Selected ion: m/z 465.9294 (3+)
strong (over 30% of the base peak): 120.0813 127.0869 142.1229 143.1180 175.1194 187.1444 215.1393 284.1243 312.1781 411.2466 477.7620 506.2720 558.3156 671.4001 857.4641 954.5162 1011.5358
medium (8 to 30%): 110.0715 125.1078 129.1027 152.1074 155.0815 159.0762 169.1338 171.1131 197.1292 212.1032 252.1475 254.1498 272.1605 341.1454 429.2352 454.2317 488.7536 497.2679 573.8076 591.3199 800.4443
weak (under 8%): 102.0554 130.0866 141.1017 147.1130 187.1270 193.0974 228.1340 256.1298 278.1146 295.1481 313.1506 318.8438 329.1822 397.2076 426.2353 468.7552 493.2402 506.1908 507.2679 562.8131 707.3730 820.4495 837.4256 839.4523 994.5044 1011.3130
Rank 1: LTGLGPGELFVHR
Chance of being right: 99%
Alternatives: none close
Formula: C64H102N18O17; Theoretical neutral mass: 1394.7670 Da; Share of listed intensity explained: 85%; Cleavages seen: 11 of 12; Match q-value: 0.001
Fragment matches:
558.3156,y4
671.4001,y5
857.4641,y7
477.7620,y8(2+)
187.1444,a2
506.2720,y9(2+)
175.1194,y1
1011.5358,y9
411.2466,y3
954.5162,y8
312.1781,y2
120.0813,imm F
143.1180,int. GL-CO
215.1393,b2
127.0869,int. GP-CO
284.1243,int. PGE
155.0815,int. GP
800.4443,y6
254.1498,b3-H2O
341.1454,int. GPGE
171.1131,int. GL
212.1032,int. GPG
110.0715,imm H
197.1292,b2-H2O
272.1605,b3
497.2679,y9-H2O(2+)
159.0762,int. TG
429.2352,y7(2+)
591.3199,y11(2+)
329.1822,int. TGLG
228.1340,int. GLG
820.4495,b9-H2O
397.2076,int. PGEL
295.1481,y2-NH3
562.8131,y10(2+)
707.3730,b8-H2O
102.0554,imm E
468.7552,y8-H2O(2+)
839.4523,y7-H2O
994.5044,y9-NH3

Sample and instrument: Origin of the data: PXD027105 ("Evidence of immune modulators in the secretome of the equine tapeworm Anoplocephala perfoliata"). The sample: organism: Anoplocephala perfoliata; material: excretory-secretory products (culture supernatant of adult worms); medium: supplemented DMEM; time: 5 h in vitro maintenance. Proteolysis was carried out with trypsin. For these measurements the instrument was Q Exactive HF.